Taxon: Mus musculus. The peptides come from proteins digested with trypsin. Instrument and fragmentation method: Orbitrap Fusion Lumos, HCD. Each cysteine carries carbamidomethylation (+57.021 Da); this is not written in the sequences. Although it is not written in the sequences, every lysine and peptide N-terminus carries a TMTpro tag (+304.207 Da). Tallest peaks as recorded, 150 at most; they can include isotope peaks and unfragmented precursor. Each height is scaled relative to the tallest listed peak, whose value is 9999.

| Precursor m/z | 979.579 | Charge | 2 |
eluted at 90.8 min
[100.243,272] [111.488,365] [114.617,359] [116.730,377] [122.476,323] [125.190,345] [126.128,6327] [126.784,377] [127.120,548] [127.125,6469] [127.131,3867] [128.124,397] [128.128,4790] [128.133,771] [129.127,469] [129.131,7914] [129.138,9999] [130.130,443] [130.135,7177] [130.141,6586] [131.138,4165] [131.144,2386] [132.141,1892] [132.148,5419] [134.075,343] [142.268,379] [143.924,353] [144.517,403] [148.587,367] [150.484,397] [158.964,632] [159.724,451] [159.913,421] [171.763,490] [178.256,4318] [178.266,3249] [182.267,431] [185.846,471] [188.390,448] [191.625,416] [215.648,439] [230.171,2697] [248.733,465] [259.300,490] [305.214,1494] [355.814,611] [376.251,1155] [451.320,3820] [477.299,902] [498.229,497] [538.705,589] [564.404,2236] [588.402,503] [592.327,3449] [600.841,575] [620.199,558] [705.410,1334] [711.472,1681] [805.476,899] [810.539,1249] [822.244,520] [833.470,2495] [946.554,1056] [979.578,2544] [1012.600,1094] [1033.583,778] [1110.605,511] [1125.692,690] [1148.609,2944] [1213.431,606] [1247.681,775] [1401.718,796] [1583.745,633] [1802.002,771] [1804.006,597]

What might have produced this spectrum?
ATDLQLSDVFLK (very strong, 99%)

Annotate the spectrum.
126.13: reporter ion
127.12: reporter ion
127.13: reporter ion
127.13: reporter ion
128.12: reporter ion
128.13: reporter ion
128.13: reporter ion
129.13: reporter ion
129.13: reporter ion
129.14: reporter ion
130.13: reporter ion
130.14: reporter ion
130.14: reporter ion
131.14: reporter ion
131.14: reporter ion
132.14: reporter ion
132.15: reporter ion
305.21: whole tag
376.25: b1+
451.32: y1+
477.30: b2+
564.40: y2+
592.33: b3+
705.41: b4+
711.47: y3+
805.48: a5+
810.54: y4+
833.47: b5+
946.55: b6+
979.58: p++
1012.60: y6+
1033.58: b7+
1125.69: y7+
1148.61: b8+
1247.68: b9+